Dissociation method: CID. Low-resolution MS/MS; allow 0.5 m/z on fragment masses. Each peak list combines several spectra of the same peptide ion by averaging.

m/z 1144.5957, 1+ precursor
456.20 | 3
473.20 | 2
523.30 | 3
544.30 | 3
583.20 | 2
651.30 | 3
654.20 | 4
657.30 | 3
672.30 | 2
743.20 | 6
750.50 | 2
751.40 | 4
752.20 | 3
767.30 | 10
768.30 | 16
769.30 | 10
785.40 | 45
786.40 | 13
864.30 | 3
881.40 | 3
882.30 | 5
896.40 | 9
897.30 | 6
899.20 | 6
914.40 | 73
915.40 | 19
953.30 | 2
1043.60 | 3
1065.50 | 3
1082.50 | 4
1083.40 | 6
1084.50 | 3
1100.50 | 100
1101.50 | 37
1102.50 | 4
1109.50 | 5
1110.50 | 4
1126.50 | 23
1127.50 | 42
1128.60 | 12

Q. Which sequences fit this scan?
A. TEEQLANIAR
How sure: very strong

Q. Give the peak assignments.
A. y8 = 914.40; y7 = 785.40; parent-17 = 1127.50; parent-18 = 1126.50; y8+i = 915.40; b7-18 = 768.30; b7-18+i = 769.30; y8-18 = 896.40; y8-18+i = 897.30; b8-18 = 881.40

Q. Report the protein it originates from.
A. Transketolase 1 (tktA, P27302), residues 529 to 538.

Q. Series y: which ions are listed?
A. y7 and y8.

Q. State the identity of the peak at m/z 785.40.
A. At m/z 785.40: y7, corresponding to the last 7 residues (QLANIAR), charge 1+.